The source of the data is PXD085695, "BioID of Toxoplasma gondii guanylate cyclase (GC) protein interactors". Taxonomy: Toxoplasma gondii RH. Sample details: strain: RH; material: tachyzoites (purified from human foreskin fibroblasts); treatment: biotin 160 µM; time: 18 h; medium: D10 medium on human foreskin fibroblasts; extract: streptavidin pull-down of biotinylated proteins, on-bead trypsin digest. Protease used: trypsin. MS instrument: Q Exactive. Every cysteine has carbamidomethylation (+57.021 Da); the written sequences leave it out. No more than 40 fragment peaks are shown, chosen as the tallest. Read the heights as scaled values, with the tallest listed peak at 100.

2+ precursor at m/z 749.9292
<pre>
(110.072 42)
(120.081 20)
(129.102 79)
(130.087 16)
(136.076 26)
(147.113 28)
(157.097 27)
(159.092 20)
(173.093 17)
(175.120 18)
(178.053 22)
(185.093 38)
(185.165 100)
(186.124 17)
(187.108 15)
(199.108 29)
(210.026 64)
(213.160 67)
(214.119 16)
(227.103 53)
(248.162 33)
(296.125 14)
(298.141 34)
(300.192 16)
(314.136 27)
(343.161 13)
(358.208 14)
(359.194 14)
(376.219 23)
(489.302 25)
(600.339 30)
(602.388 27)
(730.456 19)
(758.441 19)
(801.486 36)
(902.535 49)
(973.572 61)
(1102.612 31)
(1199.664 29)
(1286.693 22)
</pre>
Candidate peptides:
1. LVSPEATAQLLQTK	high, 99%
Calculated mass: 1497.8403 Da; Mass error: +2.4 ppm; Matched intensity: 78%; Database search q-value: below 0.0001; Protein's organism: Toxoplasma gondii; Measured neutral mass: 1497.844 Da; Order not fixed by the main ion series: L1-V2
Annotation: 129.102 = y1-H2O, 130.087 = y1-NH3, 147.113 = y1, 157.097 = internal SP-CO, 173.093 = internal AT, 185.093 = internal SP, 185.165 = a2, 187.108 = internal VS, 199.108 = internal PE-CO, 213.160 = b2, 227.103 = internal PE, 248.162 = y2, 296.125 = internal SPE-H2O, 298.141 = internal PEA, 300.192 = b3, 314.136 = internal SPE, 358.208 = y3-H2O, 359.194 = y3-NH3, 376.219 = y3, 489.302 = y4, 600.339 = y11++, 602.388 = y5, 730.456 = y6, 801.486 = y7, 902.535 = y8, 973.572 = y9, 1102.612 = y10, 1199.664 = y11, 1286.693 = y12